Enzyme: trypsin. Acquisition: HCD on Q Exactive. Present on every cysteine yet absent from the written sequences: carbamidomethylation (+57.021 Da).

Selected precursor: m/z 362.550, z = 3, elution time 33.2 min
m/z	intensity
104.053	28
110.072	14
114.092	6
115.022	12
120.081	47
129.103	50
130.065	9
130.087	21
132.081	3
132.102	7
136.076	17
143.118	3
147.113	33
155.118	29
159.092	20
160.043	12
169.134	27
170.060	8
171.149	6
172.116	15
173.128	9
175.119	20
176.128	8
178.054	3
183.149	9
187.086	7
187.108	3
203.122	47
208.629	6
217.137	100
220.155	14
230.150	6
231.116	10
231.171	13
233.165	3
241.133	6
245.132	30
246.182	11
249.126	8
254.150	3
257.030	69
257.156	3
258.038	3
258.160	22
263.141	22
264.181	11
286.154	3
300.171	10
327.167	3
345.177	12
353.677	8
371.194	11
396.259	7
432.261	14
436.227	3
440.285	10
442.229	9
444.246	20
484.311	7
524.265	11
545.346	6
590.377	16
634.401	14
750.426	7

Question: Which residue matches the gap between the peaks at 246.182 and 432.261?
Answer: Subtraction gives 186.079, which matches the residue mass of tryptophan (W) (186.079).

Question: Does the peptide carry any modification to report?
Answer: None.

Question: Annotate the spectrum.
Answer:
y1-H2O 129.103
y1 147.113
y1-NH3 130.087
b4 444.246
imm(W) 159.092
y3 432.261
b3 345.177
y2 246.182
b2 230.150
y4 545.346
b3-H2O 327.167

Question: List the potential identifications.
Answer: TKDVPIWVK [0.99]

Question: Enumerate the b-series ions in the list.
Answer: b2, b3 and b4.

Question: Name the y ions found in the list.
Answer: y1, y2, y3 and y4.